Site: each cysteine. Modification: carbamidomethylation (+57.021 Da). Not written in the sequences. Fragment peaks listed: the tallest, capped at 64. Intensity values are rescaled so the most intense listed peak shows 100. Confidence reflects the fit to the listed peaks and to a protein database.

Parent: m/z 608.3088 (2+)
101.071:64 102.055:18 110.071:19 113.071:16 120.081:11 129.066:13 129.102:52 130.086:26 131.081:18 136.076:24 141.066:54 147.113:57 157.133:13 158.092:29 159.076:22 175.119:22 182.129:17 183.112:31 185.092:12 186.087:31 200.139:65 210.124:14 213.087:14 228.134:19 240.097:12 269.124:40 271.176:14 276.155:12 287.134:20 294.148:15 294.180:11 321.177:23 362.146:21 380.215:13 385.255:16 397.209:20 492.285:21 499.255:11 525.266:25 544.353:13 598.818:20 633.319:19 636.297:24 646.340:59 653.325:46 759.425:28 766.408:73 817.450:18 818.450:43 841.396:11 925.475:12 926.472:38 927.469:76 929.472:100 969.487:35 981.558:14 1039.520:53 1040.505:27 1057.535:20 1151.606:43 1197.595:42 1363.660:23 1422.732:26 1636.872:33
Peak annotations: 147.113: y1 +K, 397.209: y3 +SY, 525.266: y4 +Q, 653.325: y5 +Q, 766.408: y6 +L, 929.472: y7 +Y, 1057.535: y8 +Q, 159.076: b2 +GT, 287.134: b3 +Q, 129.102: y1-H2O, 130.086: y1-NH3, 636.297: y5-NH3, 1039.520: y8-H2O, 1040.505: y8-NH3, 141.066: b2-H2O, 269.124: b3-H2O, 131.081: a2, 101.071: immonium Q, 136.076: immonium Y
Potential peptides:
1. GTQYLQQSYK [highly likely]
Formula: C54H82N14O18
Precursor mass error: +8.1 ppm
Explained intensity: 42%
Neutral mass: 1214.603 Da

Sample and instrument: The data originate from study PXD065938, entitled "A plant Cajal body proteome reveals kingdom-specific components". Taxonomy: Nicotiana benthamiana. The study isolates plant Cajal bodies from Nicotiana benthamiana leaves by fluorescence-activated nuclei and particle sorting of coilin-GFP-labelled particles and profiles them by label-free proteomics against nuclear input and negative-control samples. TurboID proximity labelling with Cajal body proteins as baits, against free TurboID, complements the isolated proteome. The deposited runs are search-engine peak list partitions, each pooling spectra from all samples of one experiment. Experimental condition: material: leaf nuclear fractions and isolated Cajal bodies; extract: fluorescence-activated sorted nuclei and particles, crosslink reversed; method: label-free, Orbitrap Exploris 480, top20 HCD; pooled peak list. The enzyme used for digestion was trypsin. Processing: isotope clusters collapsed and converted to charge 1; other peaks left as measured.